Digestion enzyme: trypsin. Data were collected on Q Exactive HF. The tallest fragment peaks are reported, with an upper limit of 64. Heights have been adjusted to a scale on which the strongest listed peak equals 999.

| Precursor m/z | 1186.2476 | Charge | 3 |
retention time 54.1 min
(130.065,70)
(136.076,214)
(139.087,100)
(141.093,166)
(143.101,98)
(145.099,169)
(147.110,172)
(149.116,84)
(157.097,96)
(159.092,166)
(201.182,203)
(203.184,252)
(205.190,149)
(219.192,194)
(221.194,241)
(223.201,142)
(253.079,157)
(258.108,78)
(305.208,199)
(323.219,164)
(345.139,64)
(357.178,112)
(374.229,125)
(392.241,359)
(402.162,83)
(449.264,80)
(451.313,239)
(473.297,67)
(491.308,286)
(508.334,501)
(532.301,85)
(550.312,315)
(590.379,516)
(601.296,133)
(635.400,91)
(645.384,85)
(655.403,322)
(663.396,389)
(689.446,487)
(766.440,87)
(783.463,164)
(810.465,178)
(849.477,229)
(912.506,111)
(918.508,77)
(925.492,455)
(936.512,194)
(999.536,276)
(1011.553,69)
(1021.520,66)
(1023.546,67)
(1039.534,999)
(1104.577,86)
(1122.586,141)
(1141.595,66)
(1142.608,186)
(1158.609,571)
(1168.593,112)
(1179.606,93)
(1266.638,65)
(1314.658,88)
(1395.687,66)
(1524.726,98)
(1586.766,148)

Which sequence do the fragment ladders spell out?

The precursor appears at m/z 1186.2476 with charge 3+; its neutral mass is 3555.721 Da.

y series from the C-terminal end, starting value H2O + H+ (19.018):
y1 451.313: +432.295 = K(+304.21)
y2 508.334: +57.021 = G
y3 655.403: +147.069 = F
y4 783.463: +128.060 = Q
y5 912.506: +129.043 = E
y6 999.536: +87.030 = S
y8 1314.658: +315.122 = a gap (could be E + W, in either order)
y 1586.766: +272.108 = a stretch of undetermined residues
Subtracting the last y ion from MH+: 1969.96 = a stretch of undetermined residues

The b-ion series, read from the N-terminus, with a start of 1.007 (one proton):
b1 392.241: +391.234 = S with the terminal +304.21
b2 491.308: +99.067 = V
b3 590.379: +99.071 = V
b4 689.446: +99.067 = V
b5 849.477: +160.031 = C(+57.02)
b6 936.512: +87.035 = S
b7 1122.586: +186.074 = W
b8 1179.606: +57.020 = G
b9 1266.638: +87.032 = S
b10 1395.687: +129.049 = E
b11 1524.726: +129.039 = E

Joining the ladders at b 1524.726 and y 1586.766: 446.24 = a stretch of undetermined residues

So far the sequence reads [iTRAQ8plex]-SVVVC[Carbamidomethyl]SWGSEE[446.24][272.108][315.122]SEQFGK[iTRAQ8plex], with masses in place of the unread parts.

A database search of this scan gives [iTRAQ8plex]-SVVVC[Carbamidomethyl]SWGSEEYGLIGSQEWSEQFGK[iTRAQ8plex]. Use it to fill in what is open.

446.24 = YGLI (calculated 446.253)
272.108 = GSQ (calculated 272.112)
315.122 = EW (calculated 315.122)
Whole peptide: calculated 3555.744 Da, measured 3555.721.

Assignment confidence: very high
Identified fragments:
590.379 b3
508.334 y2
689.446 b4
392.241 b1
655.403 y3
491.308 b2
999.536 y6
451.313 y1
849.477 b5
136.076 imm. Y
936.512 b6
159.092 imm. W
783.463 y4
1586.766 y11
1122.586 b7
1168.593 y7-NH3
912.506 y5
1524.726 b11
1179.606 b8
1314.658 y8
766.440 y4-NH3
1104.577 b7-H2O
402.162 internal-GSQE
258.108 internal-QE
473.297 b2-H2O
1395.687 b10
1266.638 b9
345.139 internal-SQE